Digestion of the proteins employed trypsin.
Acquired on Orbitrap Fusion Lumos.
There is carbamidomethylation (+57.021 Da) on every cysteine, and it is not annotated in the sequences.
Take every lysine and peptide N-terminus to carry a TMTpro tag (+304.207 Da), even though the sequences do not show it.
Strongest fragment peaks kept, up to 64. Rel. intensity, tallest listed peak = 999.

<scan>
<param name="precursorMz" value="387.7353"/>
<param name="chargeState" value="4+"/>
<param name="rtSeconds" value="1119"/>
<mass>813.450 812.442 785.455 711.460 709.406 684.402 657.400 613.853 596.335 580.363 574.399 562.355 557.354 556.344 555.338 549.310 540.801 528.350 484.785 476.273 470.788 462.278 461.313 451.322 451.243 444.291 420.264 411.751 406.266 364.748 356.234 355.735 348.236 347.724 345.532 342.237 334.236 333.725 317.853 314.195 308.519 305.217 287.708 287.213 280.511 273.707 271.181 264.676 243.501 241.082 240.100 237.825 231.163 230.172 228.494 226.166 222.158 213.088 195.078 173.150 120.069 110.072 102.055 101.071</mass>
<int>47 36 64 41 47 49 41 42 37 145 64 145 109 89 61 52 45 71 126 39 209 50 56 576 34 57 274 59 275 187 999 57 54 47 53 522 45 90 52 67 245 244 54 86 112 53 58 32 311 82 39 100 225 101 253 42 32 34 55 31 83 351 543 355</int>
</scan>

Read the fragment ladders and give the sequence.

The neutral mass is 1546.912 Da for the 4+ precursor at m/z 387.7353.

From a start of water plus a proton (19.018), the y ions read from the C-terminal end:
y1 451.322: +432.304 = K(+304.21)
y2 580.363: +129.041 = E
y3 709.406: +129.043 = E
Going from the last y ion to the whole peptide (MH+): 838.51 = an unread stretch

Take a proton (1.007) as the start and read the b series from the N-terminus:
b1 461.313: +460.306 = R with the terminal +304.21
b2 574.399: +113.086 = L/I
b3 711.460: +137.061 = H

b 711.460 plus y 709.406 differs from the neutral mass plus two protons by 128.06 = Q

Result: RIHQEEK, 1546.908 Da (calculated). Note that the steps do not separate L from I.

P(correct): 0.99
Interpreted peaks: 101.071 is immonium Q, 102.055 is immonium E, 110.072 is immonium H, 226.166 is y_1++, 231.163 is b_1++, 237.825 is b_3+++, 280.511 is b_4+++, 287.708 is b_2++, 305.217 is tag ion, 347.724 is b_3-NH3++, 356.234 is b_3++, 411.751 is b_4-NH3++, 420.264 is b_4++, 451.322 is y_1, 461.313 is b_1, 476.273 is b_5-NH3++, 484.785 is b_5++, 549.310 is b_6++, 562.355 is y_2-H2O, 574.399 is b_2, 580.363 is y_2, 709.406 is y_3, 711.460 is b_3